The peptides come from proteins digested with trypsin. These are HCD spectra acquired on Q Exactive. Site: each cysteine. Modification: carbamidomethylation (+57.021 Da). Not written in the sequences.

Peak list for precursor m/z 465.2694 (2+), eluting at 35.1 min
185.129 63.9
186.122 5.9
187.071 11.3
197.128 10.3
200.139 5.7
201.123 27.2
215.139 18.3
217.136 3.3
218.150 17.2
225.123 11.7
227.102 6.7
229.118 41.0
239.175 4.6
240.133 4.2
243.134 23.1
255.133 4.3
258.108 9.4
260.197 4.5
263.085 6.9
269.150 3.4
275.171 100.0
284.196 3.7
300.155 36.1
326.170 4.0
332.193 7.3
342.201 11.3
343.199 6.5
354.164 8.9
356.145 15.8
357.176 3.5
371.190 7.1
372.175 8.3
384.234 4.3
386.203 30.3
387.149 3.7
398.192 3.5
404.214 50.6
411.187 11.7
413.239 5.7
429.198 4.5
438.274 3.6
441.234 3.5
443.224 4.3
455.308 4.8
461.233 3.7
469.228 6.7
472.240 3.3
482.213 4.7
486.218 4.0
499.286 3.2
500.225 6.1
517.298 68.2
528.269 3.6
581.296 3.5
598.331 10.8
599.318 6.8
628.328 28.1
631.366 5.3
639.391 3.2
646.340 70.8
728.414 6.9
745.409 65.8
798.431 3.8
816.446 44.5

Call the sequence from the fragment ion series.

The precursor is at m/z 465.2694, its charge is 2+, and its neutral mass is 928.524 Da.

From the C-terminus, the y series, with water plus one proton (19.018) as its origin:
y2 218.150: +199.132 = a gap that may be A + K (this step gives no order)
y3 275.171: +57.021 = G
y4 404.214: +129.043 = E
y5 517.298: +113.084 = L/I
y6 646.340: +129.042 = E
y7 745.409: +99.069 = V
y8 816.446: +71.037 = A
Last y ion to MH+: 113.09 = L/I

b ions: N-terminus first, starting mass one proton (1.007):
b2 185.129: +184.122 = a gap that may be A + L/I (this step gives no order)
b3 284.196: +99.067 = V
b4 413.239: +129.043 = E

Partial sequence: LAVELEG[199.132]. Any L could be I.

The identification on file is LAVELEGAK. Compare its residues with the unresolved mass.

Gap 199.132 -> AK (199.132)
The peptide's calculated mass is 928.523 Da.

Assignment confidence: firm
Peak identities: 275.171 y3; 646.340 y6; 517.298 y5; 745.409 y7; 185.129 b2; 404.214 y4; 816.446 y8; 229.118 internal-VE; 300.155 internal-AVE; 386.203 y4-18; 628.328 y6-18; 201.123 y2-17; 243.134 internal-EL; 215.139 internal-EL-28; 218.150 y2; 225.123 internal-EL-18; 342.201 internal-VEL; 187.071 internal-EG; 258.108 internal-EGA; 354.164 internal-ELE-18; 372.175 internal-ELE; 371.190 internal-LEGA; 413.239 b4; 200.139 y2-18; 429.198 internal-ELEG; 798.431 y8-18; 284.196 b3; 499.286 y5-18